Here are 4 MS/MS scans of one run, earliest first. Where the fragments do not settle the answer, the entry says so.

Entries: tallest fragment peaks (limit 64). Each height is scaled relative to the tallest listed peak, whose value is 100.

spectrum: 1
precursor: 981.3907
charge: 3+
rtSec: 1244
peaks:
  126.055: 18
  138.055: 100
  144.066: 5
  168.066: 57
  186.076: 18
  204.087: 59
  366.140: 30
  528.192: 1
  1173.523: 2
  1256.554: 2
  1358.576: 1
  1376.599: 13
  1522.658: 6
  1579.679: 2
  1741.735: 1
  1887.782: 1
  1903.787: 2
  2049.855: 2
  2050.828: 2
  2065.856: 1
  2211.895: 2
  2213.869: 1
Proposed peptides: no confident match
Observed mass: 2941.150 Da

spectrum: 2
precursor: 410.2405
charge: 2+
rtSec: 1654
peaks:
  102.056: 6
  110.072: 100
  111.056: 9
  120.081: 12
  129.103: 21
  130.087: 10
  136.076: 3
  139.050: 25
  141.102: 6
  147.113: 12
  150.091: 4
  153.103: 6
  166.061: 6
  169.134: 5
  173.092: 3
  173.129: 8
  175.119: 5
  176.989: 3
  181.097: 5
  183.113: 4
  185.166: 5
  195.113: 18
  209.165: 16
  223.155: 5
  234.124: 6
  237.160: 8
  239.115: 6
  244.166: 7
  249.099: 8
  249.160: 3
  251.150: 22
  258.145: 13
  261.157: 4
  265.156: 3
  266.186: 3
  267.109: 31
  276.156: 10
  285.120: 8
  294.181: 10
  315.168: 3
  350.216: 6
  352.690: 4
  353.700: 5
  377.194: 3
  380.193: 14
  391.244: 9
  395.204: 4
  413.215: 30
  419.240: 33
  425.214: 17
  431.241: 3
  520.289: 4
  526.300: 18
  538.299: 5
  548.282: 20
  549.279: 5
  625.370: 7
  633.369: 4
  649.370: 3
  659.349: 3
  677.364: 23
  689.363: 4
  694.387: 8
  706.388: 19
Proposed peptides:
1. LSVEMIK [0.55]
Observed mass: 818.466 Da
Interpreted peaks:
ion	m/z
E immonium	102.056
y1-NH3	130.087
y1	147.113
a2	173.129
b2-H2O	183.113
y6++	353.700
y3	391.244
y4	520.289
y6-NH3	689.363
y6	706.388

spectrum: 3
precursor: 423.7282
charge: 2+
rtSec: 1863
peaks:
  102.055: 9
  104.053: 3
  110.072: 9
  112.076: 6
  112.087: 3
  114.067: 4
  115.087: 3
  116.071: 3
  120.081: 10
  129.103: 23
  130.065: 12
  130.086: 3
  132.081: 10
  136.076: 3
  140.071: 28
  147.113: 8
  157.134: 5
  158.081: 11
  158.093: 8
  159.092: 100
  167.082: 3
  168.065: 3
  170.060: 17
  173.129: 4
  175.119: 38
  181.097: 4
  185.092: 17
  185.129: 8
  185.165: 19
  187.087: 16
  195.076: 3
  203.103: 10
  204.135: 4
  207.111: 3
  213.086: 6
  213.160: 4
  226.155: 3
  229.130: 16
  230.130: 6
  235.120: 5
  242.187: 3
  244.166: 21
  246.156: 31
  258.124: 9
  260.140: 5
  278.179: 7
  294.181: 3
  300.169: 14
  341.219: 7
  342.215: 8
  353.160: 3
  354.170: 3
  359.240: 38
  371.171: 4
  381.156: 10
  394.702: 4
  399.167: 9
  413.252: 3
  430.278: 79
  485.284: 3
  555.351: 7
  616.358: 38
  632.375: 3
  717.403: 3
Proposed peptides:
1. ETWALAR [0.99]
Formula: C38H59N11O11 | Error: +2.7 ppm | Share of listed intensity explained: 58% | Cleavages seen: 6 of 6 | Protein: Ankyrin repeat and SAM domain-containing protein 3 (ANKS3, Q6ZW76) | Observed mass: 845.442 Da | Order taken from the database: none
Interpreted peaks:
ion	m/z
a1	102.055
R-NH3 immonium	112.087
int AL-CO	157.134
y1-NH3	158.093
W immonium	159.092
y1	175.119
int AL	185.129
a2	203.103
b2-H2O	213.086
y2-NH3	229.130
int WA-CO	230.130
y2	246.156
int WA	258.124
y5-NH3++	300.169
y3-NH3	342.215
y3	359.240
b3-H2O	399.167
y4-NH3	413.252
y4	430.278
y5	616.358
y6	717.403

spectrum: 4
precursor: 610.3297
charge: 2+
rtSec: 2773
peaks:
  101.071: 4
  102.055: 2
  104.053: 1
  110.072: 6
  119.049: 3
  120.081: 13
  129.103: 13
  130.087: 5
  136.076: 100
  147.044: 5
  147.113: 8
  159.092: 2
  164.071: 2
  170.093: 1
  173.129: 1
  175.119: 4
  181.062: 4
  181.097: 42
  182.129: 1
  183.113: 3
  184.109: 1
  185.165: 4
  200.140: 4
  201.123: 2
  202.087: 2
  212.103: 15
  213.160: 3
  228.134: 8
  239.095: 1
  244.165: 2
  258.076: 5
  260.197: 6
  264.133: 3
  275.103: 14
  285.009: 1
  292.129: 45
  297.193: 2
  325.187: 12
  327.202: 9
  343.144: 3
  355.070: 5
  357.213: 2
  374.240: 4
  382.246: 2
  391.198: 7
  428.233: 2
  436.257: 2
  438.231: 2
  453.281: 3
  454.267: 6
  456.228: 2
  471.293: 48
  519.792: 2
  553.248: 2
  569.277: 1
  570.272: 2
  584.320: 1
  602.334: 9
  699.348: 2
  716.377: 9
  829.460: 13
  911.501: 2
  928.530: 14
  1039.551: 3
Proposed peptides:
1. QYVAHIM[+15.9949]TLK [0.70]
2. YQVAHIM[+15.9949]TLK [0.20]
The order of two neighbouring residues is in doubt.
Observed mass: 1218.645 Da
Interpreted peaks for the leading candidate:
ion	m/z
a1	101.071
M immonium	104.053
H immonium	110.072
y1-H2O	129.103
y1-NH3	130.087
Y immonium	136.076
y1	147.113
y2	260.197
a2	264.133
b2-NH3	275.103
b2	292.129
b3	391.198
y7	829.460
y8-NH3	911.501
y8	928.530

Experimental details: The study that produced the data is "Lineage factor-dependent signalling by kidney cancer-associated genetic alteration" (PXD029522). Organism: Homo sapiens. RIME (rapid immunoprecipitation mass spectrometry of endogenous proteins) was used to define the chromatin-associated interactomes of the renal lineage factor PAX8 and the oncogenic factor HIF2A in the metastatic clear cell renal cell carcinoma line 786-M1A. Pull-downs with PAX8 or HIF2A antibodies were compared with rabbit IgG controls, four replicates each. Sample details: material: cells; health: clear cell renal cell carcinoma; treatment: anti-HIF2A pull-down. Enzyme: trypsin. Instrument: Q Exactive; fragmentation: HCD.